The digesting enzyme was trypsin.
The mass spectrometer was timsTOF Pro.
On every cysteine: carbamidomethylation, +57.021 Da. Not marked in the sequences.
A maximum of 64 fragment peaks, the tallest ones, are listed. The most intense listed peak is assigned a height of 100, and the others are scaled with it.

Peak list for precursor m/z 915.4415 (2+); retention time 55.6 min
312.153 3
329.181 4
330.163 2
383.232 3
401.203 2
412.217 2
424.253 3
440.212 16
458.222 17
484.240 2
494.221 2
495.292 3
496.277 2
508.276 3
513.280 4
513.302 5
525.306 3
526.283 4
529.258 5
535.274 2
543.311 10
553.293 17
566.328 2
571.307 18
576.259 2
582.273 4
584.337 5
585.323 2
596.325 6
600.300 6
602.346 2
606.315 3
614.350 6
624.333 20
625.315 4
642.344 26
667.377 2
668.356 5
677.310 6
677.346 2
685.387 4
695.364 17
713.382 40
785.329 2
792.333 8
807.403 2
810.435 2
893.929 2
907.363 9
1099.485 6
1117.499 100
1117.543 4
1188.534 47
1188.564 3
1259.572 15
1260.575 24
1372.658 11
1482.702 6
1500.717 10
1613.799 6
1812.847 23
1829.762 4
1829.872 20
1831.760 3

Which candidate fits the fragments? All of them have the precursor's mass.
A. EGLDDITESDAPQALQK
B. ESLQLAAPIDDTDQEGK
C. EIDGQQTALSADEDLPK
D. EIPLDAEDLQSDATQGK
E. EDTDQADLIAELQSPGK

Answer B: ESLQLAAPIDDTDQEGK. Matched b and y ions stand at 0 for A, 17 for B, 0 for C, 0 for D and 0 for E.

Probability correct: 0.99
Labelled peaks: y10 = 1117.499; y11 = 1188.534; b7 = 713.382; b6 = 642.344; b6-18 = 624.333; precursor = 1829.872; b5 = 571.307; b4 = 458.222; b5-18 = 553.293; b7-18 = 695.364; b4-18 = 440.212; y12 = 1259.572; y13 = 1372.658; y14 = 1500.717; a5 = 543.311; y8 = 907.363; y7 = 792.333; y14-18 = 1482.702; y6 = 677.310; a6 = 614.350; y15 = 1613.799; y10-18 = 1099.485; b6-17 = 625.315; SLQ internal = 329.181; a7 = 685.387; b3-18 = 312.153; y5 = 576.259; y15(2+) = 807.403; b3 = 330.163; b8 = 810.435